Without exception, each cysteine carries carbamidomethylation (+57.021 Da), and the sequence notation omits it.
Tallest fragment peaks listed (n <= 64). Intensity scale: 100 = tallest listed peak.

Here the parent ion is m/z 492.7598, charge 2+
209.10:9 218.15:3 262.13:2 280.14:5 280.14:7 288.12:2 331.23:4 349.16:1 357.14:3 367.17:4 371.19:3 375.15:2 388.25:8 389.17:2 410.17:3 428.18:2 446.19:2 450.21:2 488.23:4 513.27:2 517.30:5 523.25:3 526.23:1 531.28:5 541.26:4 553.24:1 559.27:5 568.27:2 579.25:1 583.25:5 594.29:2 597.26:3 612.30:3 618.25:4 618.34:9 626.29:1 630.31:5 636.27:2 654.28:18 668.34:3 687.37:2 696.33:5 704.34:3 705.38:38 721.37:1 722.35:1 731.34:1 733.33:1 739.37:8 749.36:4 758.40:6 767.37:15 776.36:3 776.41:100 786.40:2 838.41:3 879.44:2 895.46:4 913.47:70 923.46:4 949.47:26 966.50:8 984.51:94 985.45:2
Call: AHASTEGLAK (confidence 0.99)
Mods: none
Chemical formula: C41H69N13O15
Calculated monoisotopic mass: 983.5036 Da
Error: +1.5 ppm
Share of listed intensity explained: 78%
Backbone bonds with an ion: 9 of 9
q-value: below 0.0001
Source protein: Phosphoglycerate kinase (pgk, B8H4J9)
Location: 152-161
Order not shown by the fragments: none
Peaks accounted for:
| m/z | ion |
|---|---|
| 776.41 | y8 |
| 984.51 | precursor |
| 913.47 | y9 |
| 705.38 | y7 |
| 654.28 | b7 |
| 767.37 | b8 |
| 209.10 | b2 |
| 618.34 | y6 |
| 388.25 | y4 |
| 739.37 | a8 |
| 280.14 | b3 |
| 758.40 | y8-H2O |
| 517.30 | y5 |
| 895.46 | y9-H2O |
| 749.36 | b8-H2O |
| 331.23 | y3 |
| 367.17 | b4 |
| 597.26 | b6 |
| 218.15 | y2 |
| 838.41 | b9 |
| 288.12 | internal-TEG |
| 375.15 | internal-STEG |
| 687.37 | y7-H2O |
| 636.27 | b7-H2O |
| 450.21 | b5-H2O |
| 262.13 | b3-H2O |
| 389.17 | internal-ASTE |
| 579.25 | b6-H2O |
| 626.29 | a7 |
| 349.16 | b4-H2O |

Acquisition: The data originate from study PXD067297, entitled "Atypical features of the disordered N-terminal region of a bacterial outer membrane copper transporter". Derived from Caulobacter vibrioides NA1000. Sample details: strain: NA1000; medium: PYE. The proteins underwent trypsin digestion. Data were collected on timsTOF Pro.